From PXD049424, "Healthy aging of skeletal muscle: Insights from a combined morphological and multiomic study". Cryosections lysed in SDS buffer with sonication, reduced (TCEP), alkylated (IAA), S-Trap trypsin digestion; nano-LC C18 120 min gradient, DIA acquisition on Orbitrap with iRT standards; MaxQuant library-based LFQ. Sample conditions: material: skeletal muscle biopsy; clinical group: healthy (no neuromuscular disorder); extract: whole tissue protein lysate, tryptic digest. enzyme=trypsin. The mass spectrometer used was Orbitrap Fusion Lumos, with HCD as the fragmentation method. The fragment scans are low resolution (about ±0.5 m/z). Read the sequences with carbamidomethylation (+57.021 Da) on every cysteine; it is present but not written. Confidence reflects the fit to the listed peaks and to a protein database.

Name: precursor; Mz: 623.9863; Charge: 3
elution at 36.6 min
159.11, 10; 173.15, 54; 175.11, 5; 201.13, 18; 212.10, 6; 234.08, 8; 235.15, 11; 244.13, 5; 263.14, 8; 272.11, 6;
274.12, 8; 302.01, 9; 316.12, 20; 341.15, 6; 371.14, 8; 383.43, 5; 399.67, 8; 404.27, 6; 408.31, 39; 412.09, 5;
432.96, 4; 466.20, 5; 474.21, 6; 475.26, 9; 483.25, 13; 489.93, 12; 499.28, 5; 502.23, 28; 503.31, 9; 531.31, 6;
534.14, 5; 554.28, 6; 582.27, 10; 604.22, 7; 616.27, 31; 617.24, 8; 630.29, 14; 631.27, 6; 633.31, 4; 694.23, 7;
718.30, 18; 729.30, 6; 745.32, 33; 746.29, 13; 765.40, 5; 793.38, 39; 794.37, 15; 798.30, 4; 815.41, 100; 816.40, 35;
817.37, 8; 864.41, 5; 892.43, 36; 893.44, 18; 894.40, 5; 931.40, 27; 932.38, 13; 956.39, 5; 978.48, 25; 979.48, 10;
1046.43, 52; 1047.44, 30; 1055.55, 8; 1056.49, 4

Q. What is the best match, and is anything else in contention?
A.
#1 MKDGVVYVYPNEAAVSK (high, 99%)

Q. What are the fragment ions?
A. 234.08 -> y2, 316.12 -> y3-NH3 or b6^2, 404.27 -> y4, 408.31 -> y8^2, 475.26 -> y5, 489.93 -> y9^2, 531.31 -> b5, 604.22 -> y6, 630.29 -> b6, 631.27 -> b6+i, 718.30 -> y7, 765.40 -> a7, 793.38 -> b7, 794.37 -> b7+i, 815.41 -> y8, 816.40 -> y8+i, 892.43 -> b8, 893.44 -> b8+i, 978.48 -> y9, 979.48 -> y9+i, 1055.55 -> b9, 1056.49 -> b9+i

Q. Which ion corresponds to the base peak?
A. m/z 815.41 is labelled y8, which refers to the last 8 residues (PNEAAVSK), charge 1+.

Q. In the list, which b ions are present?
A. b5, b6, b7, b8 and b9.

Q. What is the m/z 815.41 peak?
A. Peak m/z 815.41 -> y8: the last 8 residues (PNEAAVSK), charge 1+.